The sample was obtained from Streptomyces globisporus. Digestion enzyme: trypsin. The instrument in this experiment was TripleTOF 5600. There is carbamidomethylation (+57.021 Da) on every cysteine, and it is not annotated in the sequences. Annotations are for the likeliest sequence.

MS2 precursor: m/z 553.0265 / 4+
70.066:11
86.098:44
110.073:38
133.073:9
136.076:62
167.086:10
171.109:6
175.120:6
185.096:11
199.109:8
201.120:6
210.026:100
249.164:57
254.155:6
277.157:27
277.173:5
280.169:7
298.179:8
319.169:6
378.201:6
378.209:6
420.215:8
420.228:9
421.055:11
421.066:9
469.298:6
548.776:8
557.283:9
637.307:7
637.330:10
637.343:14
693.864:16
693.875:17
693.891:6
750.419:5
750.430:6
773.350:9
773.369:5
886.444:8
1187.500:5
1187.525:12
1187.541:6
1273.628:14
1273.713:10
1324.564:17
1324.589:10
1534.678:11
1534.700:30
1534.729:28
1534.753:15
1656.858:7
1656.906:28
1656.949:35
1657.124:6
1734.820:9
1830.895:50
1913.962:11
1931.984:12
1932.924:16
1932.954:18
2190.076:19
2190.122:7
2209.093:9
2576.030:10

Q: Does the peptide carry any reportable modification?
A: Negative.

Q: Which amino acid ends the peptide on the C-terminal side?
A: Arginine, i.e. R.

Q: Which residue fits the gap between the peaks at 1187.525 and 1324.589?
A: Taking the difference yields 137.064, in agreement with histidine (H), residue mass 137.059.

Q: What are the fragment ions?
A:
| m/z | ion |
|---|---|
| 175.120 | y1 +R |
| 319.169 | y3 +GS |
| 420.215 | y4 +T |
| 557.283 | y5 +H |
| 773.350 | y7 +SE |
| 886.444 | y8 +L |
| 1187.525 | y11 +ADD |
| 1324.589 | y12 +H |
| 1534.729 | y14 +PL |
| 1734.820 | y16 +SL |
| 1932.954 | y18 +TP |
| 277.157 | b2 +YL |
| 378.201 | b3 +T |
| 249.164 | a2 |
| 548.776 | precursor-NH3^4 |
| 2209.093 | precursor |
| 298.179 | PSL internal |
| 70.066 | imm(P) |
| 86.098 | imm(L/I) |
| 110.073 | imm(H) |
| 136.076 | imm(Y) |

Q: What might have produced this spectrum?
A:
1. YLTPSLPLHADDLSEHTGSR	99%

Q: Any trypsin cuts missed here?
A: Missed cleavages: none.

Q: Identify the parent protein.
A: AAA ATPase forming ring-shaped complexes (arc, A0ABM9H1I6), residues 430 to 449.

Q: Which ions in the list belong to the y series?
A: y1, y3, y4, y5, y7, y8, y11, y12, y14, y16 and y18.

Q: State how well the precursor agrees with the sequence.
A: The deviation from the calculated m/z of 553.0276 is -1.9 ppm.